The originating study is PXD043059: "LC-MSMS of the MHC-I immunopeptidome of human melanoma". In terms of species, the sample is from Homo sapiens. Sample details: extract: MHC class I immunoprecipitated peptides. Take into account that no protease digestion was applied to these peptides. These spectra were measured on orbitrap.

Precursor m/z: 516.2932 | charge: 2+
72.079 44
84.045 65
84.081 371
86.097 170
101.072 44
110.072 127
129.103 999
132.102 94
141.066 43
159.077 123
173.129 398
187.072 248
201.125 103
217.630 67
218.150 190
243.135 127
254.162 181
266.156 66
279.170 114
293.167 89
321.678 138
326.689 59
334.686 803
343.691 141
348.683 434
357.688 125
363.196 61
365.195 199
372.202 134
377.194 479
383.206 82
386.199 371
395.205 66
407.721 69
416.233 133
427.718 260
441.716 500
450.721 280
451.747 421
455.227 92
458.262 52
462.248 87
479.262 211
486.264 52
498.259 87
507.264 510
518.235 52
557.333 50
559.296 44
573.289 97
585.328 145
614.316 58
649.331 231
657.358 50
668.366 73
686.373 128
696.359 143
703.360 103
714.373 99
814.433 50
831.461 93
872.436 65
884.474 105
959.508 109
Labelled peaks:
y2 +KA	218.150
y6	703.360
y7 +K	831.461
y7++	416.233
b2 +SL	201.125
b4 +KE	458.262
b5 +D	573.289
b6 +I	686.373
b6++	343.691
b7 +Q	814.433
b7++	407.721
b6-H2O	668.366
b6-H2O++	334.686
a2	173.129
E-H2O immonium	84.045
K-NH3 immonium	84.081
L/I immonium	86.097
Q immonium	101.072
Suggested sequence: SLKEDIQKA
Chance of being right: 0.99
Molecular formula: C44H78N12O16 | Precursor mass error: +5.8 ppm | Intensity explained: 28% | Backbone bonds with an ion: 6 of 8 | Source protein: UDP-N-acetylglucosamine transferase subunit ALG13 (ALG13, Q9NP73) | Organism: Homo sapiens | Measured neutral mass: 1030.572 Da | Order not fixed by the main ion series: S1-L2, K8-A9